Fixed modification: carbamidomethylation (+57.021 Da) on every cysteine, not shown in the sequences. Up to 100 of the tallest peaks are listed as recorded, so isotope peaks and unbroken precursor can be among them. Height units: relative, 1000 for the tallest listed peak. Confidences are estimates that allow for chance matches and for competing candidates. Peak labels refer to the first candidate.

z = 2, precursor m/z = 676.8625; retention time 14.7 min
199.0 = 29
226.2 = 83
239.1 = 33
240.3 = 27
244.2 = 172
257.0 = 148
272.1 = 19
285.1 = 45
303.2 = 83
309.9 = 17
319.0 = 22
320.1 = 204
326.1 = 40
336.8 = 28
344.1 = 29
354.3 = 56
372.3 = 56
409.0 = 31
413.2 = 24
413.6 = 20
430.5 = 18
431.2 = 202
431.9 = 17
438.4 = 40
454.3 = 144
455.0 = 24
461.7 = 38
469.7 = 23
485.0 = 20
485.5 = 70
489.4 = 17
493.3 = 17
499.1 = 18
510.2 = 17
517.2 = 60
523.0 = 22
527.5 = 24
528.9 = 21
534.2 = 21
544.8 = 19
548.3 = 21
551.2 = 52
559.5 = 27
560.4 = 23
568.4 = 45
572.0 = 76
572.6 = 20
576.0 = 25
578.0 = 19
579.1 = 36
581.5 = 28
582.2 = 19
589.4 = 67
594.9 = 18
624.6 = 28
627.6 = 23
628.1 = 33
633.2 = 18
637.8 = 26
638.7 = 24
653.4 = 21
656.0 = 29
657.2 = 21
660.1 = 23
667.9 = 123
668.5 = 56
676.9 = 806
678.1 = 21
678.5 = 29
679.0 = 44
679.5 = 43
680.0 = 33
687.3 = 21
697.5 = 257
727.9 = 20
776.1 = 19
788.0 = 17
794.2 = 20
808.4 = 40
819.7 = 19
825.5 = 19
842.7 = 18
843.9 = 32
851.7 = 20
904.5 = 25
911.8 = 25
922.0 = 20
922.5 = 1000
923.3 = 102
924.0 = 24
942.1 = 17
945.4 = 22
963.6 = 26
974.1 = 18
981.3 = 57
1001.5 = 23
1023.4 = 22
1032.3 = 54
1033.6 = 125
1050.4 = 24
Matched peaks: 244.2 y2 | 372.3 y3 | 485.5 y4 | 697.5 y6 | 922.5 y8 | 303.2 b3 | 431.2 b4 | 226.2 y2-H2O | 354.3 y3-H2O | 679.5 y6-H2O | 808.4 y7-NH3 | 1033.6 y9-NH3 | 285.1 b3-H2O | 413.2 b4-H2O | 667.9 precursor-H2O^2+
Best match: SSQQPQPDLKPK
Est. probability: 99%
Not ruled out: nothing close
Taxon: Mus musculus

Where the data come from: The origin of the sample is Mus musculus. The sample: material: oncogene-expressing (E1A, HRas G12V) mouse embryonic fibroblasts; genotype: Rnf144b knockdown (shRNA); medium: DMEM with 10% FBS. Protein cleavage by trypsin. Fragmentation was carried out by HCD, with Orbitrap Eclipse as the instrument. MS2 resolution: low (0.5 m/z tolerance).